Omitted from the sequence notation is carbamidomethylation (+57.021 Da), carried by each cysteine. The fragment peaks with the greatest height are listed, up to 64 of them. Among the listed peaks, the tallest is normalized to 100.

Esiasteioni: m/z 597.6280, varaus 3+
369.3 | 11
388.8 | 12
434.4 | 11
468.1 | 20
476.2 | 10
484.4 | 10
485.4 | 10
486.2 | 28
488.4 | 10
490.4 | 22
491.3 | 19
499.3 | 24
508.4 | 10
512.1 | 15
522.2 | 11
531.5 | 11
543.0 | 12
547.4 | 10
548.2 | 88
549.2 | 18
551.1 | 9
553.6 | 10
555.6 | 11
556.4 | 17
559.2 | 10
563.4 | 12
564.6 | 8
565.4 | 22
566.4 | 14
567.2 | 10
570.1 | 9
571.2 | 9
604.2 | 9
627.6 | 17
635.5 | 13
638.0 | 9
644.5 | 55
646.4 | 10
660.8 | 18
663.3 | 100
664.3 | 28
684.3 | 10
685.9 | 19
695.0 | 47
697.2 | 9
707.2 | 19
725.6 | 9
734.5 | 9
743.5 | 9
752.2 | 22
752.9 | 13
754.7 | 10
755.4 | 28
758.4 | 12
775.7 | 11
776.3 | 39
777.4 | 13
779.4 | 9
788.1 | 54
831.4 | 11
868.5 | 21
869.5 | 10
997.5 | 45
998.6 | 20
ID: ESADTLRLELDGGQMR
ID confidence: secure, 99%
Share of listed intensity explained: 50%; Bonds covered: 8 of 15; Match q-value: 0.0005
Peak identities:
* 434.4 = y3
* 486.2 = b5-H2O
* 508.4 = b9²⁺
* 548.2 = y5
* 549.2 = y5 isotope
* 644.5 = y11²⁺
* 663.3 = y6
* 664.3 = y6 isotope
* 695.0 = y12²⁺
* 743.5 = b14²⁺ or y13-H2O²⁺
* 755.4 = b7-H2O
* 776.3 = y7
* 777.4 = y7 isotope
* 788.1 = y14²⁺
* 831.4 = y15²⁺
* 997.5 = b9-H2O
* 998.6 = b9-H2O isotope

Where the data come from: The study's record names Mus musculus and Rattus norvegicus. The sample: material: brain membrane fraction; treatment: affinity purification with anti-NRX3; method: Orbitrap Elite, CID top10. The peptides come from proteins digested with trypsin. Fragment masses are of low resolution, good to about 0.5 m/z.